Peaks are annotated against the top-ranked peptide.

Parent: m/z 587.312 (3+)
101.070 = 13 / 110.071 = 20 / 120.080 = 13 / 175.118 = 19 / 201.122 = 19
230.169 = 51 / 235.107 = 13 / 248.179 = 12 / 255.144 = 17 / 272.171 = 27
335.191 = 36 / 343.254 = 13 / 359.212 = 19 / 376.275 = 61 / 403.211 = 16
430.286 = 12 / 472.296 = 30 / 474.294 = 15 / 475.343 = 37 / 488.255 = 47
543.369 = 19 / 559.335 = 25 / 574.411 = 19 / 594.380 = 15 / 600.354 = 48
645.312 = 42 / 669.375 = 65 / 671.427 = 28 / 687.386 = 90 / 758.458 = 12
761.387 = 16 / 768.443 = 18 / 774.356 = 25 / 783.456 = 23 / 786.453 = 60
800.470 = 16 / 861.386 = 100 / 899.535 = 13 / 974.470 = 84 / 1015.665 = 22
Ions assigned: {"175.118": "y1 +R", "272.171": "y2 +P", "403.211": "y3 +M", "645.312": "y5 +NQ", "774.356": "y6 +E", "861.386": "y7 +S", "974.470": "y8 +L", "359.212": "b1 +(+229.16)-E", "472.296": "b2 +I", "600.354": "b3 +Q", "687.386": "b4 +S", "786.453": "b5 +V", "899.535": "b6 +L", "255.144": "y2-NH3", "669.375": "b4-H2O", "768.443": "b5-H2O", "758.458": "a5", "201.122": "internal-LS", "101.070": "Q immonium", "230.169": "cleaved tag"}
Rank 1: (+229.16)-EIQSVLSENQMPR
Est. probability: 99%
Other contenders: none
Mods: a TMT 6/10/11-plex tag on the N-terminus
Matched intensity: 62%
Bond coverage: 11 of 12
From protein: Cytochrome P450 family 24 subfamily A member 1 (CYP24A1, A0ABI7WHY5)
Residues: 355-367
Taxon: Felis catus
Precursor neutral mass: 1758.914 Da

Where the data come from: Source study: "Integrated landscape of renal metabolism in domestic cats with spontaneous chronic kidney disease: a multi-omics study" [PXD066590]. Organism(s): Felis catus. Recorded for this sample: material: kidney cortex. Protein cleavage by trypsin. Measured on Orbitrap Fusion Lumos.